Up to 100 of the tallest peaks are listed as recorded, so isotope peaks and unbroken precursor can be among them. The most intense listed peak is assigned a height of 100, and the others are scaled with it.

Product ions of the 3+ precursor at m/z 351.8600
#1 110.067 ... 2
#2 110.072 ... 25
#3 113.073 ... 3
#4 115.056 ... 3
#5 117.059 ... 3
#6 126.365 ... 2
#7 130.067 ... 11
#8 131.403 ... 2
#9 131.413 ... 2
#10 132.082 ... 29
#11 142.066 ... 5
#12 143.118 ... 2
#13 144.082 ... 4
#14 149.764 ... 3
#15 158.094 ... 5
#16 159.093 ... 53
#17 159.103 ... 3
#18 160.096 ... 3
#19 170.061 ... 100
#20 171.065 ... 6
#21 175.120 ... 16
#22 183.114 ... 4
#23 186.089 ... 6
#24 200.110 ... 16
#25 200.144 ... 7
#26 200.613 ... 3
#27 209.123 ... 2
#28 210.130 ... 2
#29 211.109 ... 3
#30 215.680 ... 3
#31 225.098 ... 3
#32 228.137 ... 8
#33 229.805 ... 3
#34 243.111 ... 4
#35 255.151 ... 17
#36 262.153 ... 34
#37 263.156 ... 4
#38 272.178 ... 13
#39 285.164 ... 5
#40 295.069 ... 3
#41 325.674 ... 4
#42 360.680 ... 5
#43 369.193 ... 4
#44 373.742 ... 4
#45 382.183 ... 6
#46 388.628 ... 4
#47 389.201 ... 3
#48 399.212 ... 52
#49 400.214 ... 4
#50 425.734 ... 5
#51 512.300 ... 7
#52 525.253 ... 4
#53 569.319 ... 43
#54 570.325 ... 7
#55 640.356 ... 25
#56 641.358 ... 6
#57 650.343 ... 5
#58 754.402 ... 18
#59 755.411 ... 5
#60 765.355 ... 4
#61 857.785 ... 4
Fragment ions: 159.093 imm W; 399.212 y3; 569.319 y5; 262.153 y2; 110.072 imm H; 640.356 y6; 754.402 y7; 200.110 y3++; 175.120 y1; 272.178 a2; 228.137 LN internal; 570.325 y5 isotope; 512.300 y4; 641.358 y6 isotope; 382.183 y3-NH3; 186.089 NA internal; 755.411 y7 isotope; 158.094 y1-NH3; 285.164 y5++; 425.734 y8-NH3++; 400.214 y3 isotope; 243.111 NAG internal; 525.253 b5-NH3; 263.156 y2 isotope; 369.193 y7-NH3++; 225.098 HS internal; 200.613 y3++ isotope; 160.096 imm W isotope
Shortlist:
#1 WLNAGIHSR | 0.99
Mods: none
Error: +6.3 ppm
Bond coverage: 7 of 8
Protein: Carboxypeptidase A4 (CPA4, Q9UI42)
Location: 175-183
Precursor neutral mass: 1052.558 Da
Residues the ladder does not order: W1-L2

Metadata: Origin (species): Homo sapiens. The peptide ions were fragmented by HCD.